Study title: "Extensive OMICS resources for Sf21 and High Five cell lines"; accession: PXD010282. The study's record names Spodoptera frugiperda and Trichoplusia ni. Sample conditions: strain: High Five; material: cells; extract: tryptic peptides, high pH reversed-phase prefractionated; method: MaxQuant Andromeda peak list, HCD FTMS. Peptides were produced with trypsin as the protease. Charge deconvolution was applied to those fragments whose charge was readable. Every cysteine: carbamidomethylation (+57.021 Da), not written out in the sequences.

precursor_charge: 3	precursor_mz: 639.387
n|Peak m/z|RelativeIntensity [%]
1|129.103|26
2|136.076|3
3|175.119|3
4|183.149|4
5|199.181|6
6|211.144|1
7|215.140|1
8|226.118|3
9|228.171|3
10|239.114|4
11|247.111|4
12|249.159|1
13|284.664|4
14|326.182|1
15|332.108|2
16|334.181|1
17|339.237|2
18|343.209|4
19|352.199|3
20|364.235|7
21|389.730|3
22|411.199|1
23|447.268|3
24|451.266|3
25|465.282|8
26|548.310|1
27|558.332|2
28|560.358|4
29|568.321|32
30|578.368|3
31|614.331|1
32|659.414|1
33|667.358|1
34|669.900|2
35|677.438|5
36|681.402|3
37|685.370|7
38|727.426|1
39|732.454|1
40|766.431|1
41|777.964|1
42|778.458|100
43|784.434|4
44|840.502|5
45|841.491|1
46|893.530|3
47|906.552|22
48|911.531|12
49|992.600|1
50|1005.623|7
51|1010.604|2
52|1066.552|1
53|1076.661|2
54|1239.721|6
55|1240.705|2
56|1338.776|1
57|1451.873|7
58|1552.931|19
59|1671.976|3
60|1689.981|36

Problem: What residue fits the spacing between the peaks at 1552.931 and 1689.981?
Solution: Gap 137.050: histidine (H), residue mass 137.059.

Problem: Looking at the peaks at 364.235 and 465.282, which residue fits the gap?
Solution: The gap comes to 101.047. The residue that fits is threonine (T), residue mass 101.048.

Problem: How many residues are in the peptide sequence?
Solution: It contains 17 residues.

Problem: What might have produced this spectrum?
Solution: IIHTIVYAVKPLPQPAR
ID confidence: very high, 99%
Other contenders: none found

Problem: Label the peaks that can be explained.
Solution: y7 = 778.46, y15 = 1689.98, y5 = 568.32, y8 = 906.55, y14 = 1552.93, b8 = 911.53, b4 = 465.28, b3 = 364.24, y9 = 1005.62, y13 = 1451.87, a2 = 199.18, y11 = 1239.72, b6 = 677.44, b7 = 840.50, b5-H2O = 560.36, y5++ = 284.66, int(PL-CO) = 183.15, int(HT) = 239.11, y3 = 343.21, y6 = 681.40, b4-H2O = 447.27, Imm-Y = 136.08, y7++ = 389.73, int(HTIV) = 451.27, b5 = 578.37, y15-H2O = 1671.98, y1 = 175.12, int(PQ) = 226.12, int(IHT) = 352.20, int(VK) = 228.17, b8-H2O = 893.53, b9 = 1010.60, y10 = 1076.66, y12++ = 669.90, int(KPL) = 339.24, int(PL) = 211.14, y3-NH3 = 326.18, b9-H2O = 992.60, int(TI) = 215.14

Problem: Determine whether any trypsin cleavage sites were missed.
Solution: Missed sites: 0.

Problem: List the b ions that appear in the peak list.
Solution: b3, b4, b5, b6, b7, b8 and b9.

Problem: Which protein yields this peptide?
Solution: Microsomal glutathione S-transferase 1 (LOC113493543, A0A7E5VGE4, Trichoplusia ni), residues 246 to 262.

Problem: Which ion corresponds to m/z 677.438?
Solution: Peak m/z 677.438 -> b6: the first 6 residues (IIHTIV), charge 1+.